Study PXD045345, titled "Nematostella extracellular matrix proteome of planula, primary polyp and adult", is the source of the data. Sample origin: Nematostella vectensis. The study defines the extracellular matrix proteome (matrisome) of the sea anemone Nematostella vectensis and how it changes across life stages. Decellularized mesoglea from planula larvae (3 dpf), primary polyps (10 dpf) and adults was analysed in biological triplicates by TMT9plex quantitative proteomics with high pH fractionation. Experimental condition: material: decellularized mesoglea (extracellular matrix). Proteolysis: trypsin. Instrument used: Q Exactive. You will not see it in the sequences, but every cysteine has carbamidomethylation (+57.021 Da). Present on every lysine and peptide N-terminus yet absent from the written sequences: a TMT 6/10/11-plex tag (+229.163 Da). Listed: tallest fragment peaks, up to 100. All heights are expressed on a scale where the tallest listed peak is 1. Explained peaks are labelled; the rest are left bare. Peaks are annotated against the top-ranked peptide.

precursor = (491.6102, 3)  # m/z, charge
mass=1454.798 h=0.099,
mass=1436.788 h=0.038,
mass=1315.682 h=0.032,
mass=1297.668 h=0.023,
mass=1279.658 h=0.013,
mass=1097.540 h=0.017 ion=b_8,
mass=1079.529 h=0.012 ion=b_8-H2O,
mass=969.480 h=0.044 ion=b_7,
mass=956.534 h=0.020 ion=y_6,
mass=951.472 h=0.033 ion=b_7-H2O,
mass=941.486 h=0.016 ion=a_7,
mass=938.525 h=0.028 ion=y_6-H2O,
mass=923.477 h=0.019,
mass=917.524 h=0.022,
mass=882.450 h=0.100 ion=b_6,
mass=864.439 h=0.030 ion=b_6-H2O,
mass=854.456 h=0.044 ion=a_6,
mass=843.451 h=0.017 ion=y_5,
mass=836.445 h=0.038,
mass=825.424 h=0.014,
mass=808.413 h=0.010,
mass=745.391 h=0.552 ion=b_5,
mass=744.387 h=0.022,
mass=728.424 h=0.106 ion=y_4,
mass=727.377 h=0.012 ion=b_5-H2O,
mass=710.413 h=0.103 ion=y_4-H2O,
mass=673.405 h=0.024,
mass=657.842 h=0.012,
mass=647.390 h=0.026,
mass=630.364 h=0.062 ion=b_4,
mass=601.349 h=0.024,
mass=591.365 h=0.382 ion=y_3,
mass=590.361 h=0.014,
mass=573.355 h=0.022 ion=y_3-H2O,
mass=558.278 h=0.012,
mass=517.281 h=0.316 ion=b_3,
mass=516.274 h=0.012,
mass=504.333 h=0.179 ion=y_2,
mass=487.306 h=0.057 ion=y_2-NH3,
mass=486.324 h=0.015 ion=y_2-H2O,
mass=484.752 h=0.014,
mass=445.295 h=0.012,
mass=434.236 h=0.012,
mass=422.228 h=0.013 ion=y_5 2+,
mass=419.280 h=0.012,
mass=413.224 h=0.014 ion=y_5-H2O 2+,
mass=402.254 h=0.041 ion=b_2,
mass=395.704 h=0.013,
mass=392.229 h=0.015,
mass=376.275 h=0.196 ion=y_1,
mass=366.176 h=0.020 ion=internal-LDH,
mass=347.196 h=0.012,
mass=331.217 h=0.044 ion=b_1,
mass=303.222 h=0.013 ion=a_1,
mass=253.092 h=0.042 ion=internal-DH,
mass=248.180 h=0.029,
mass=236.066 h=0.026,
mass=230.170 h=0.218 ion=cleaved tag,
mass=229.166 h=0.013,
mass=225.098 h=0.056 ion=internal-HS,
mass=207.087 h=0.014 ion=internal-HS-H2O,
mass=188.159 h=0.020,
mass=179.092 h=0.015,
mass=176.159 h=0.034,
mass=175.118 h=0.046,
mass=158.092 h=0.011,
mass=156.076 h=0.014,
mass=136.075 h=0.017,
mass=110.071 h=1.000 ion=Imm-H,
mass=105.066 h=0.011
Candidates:
* TADLDHSQK 99%
Modified residues: only the fixed ones | Formula: C57[13C]8H107N15[15N]2O21 | Intensity explained: 83% | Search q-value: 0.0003 | From protein: Coiled-coil domain-containing protein 102A (NEMVEDRAFT_v1g103740, A7S408) | Position in protein: 100-108 | Neutral mass: 1471.809 Da | Residues the ladder does not order: none